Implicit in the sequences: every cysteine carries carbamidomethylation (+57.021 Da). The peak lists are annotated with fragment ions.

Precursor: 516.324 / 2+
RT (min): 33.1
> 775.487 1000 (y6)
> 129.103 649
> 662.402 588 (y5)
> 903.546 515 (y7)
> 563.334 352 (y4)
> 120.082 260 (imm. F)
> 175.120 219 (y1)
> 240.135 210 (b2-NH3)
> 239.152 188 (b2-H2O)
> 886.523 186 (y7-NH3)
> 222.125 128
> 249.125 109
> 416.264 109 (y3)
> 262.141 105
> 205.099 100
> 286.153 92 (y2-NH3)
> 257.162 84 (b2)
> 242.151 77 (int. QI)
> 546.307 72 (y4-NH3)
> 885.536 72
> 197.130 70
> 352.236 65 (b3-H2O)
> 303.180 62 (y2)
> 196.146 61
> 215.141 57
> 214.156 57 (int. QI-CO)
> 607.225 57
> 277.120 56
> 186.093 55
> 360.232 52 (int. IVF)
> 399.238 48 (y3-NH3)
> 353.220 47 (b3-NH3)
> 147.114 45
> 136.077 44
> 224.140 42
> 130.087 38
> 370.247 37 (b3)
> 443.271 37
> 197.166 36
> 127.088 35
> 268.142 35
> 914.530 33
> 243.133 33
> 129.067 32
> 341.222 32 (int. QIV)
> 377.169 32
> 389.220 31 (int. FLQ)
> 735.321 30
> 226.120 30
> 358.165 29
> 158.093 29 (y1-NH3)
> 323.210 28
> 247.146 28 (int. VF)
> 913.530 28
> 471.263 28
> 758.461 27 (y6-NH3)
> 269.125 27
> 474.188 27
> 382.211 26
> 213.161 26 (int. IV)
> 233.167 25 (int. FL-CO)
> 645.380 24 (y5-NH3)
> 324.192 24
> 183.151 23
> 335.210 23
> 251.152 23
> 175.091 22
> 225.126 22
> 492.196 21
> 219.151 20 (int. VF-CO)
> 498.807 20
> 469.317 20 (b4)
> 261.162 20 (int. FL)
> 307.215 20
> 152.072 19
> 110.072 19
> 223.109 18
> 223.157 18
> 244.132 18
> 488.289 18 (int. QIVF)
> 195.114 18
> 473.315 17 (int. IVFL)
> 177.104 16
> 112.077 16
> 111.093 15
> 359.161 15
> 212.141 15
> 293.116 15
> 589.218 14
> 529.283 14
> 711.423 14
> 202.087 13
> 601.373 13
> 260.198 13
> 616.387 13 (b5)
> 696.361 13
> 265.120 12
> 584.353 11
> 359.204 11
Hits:
- KQIVFLQR - 99%
Modified residues: none; Molecular formula: C48H82N14O11; Intensity explained: 63%; Measured neutral mass: 1030.633 Da; Order not fixed by the main ion series: none

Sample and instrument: Sample species: Homo sapiens. Ion dissociation was performed by HCD.